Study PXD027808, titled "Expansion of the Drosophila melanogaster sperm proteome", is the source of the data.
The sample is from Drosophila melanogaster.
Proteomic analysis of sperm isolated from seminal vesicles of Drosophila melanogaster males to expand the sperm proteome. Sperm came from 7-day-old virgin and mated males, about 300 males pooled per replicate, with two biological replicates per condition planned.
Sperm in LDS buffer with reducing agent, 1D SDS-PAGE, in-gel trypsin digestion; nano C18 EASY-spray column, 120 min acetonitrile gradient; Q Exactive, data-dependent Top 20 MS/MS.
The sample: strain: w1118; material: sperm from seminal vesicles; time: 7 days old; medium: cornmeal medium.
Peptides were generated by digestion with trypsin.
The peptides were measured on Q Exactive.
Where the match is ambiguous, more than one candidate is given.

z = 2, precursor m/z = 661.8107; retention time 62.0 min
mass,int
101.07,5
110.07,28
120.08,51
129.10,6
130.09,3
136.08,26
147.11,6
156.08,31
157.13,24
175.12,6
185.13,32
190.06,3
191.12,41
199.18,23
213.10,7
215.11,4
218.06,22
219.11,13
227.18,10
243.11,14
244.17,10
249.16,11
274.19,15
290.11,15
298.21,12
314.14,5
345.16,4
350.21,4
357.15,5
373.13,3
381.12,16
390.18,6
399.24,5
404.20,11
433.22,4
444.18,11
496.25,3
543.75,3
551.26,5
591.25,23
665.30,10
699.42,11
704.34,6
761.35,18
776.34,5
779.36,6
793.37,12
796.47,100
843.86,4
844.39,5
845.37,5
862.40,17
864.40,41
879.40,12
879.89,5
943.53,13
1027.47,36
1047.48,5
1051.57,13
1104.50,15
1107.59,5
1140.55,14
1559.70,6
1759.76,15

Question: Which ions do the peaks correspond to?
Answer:
120.08 F immonium
191.12 a2
156.08 y1
110.07 H immonium
591.25 y5
761.35 y7
862.40 y8
1104.50 y12
243.11 y2
219.11 b2
444.18 y4
390.18 b5
704.34 y6
1047.48 y11
844.39 y8-18
357.15 y3
543.75 y12-18^2

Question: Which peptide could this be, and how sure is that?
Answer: AFGGGATGIFSNSH, probability 99%